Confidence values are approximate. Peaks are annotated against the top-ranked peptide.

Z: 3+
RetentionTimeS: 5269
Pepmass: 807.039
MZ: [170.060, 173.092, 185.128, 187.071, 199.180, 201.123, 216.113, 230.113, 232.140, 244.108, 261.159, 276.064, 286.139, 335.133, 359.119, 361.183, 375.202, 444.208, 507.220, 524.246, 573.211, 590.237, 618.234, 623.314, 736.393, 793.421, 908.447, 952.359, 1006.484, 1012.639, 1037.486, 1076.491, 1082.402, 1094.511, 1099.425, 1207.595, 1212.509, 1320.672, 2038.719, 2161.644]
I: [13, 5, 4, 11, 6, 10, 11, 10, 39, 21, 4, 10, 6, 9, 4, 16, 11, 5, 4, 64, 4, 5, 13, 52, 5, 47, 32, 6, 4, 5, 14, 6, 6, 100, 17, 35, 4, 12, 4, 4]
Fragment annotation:
  232.140 y2 +GR
  361.183 y3 +E
  524.246 y4 +Y
  623.314 y5 +V
  736.393 y6 +L
  793.421 y7 +G
  908.447 y8 +D
  1037.486 y9 +E
  1094.511 y10 +G
  1207.595 y11 +I
  1320.672 y12 +L
  244.108 b2 +GW
  618.234 b5 +C[+57.0215]DV
  952.359 b8 +GYN
  1099.425 b9 +F
  1212.509 b10 +L
  507.220 y4-NH3
  1076.491 y10-H2O
  1082.402 b9-NH3
  216.113 a2
  590.237 a5
  187.071 int. GE
  261.159 int. FL
  276.064 int. C[+57.0215]D
  286.139 int. DGL
  335.133 int. GYN
  359.119 int. GEDG
  375.202 int. NFL
Proposed sequence: GWC[+57.0215]DVGYNFLIGEDGLVYEGR [99%]
Intensity explained: 89%; Cleavages seen: 14 of 20; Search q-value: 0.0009; Protein: Peptidoglycan recognition protein 1 (PGLYRP1, Q8SPP7); Measured neutral mass: 2418.095 Da; Order not fixed by the main ion series: G1-W2, C3-V5, G6-N8, G20-R21

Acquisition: The sample was prepared from Bos taurus. Conditions of this sample: material: rumen fluid; extract: SDS lysate, in-gel tryptic digest. The digest was prepared with trypsin. The instrument in this experiment was Q Exactive HF.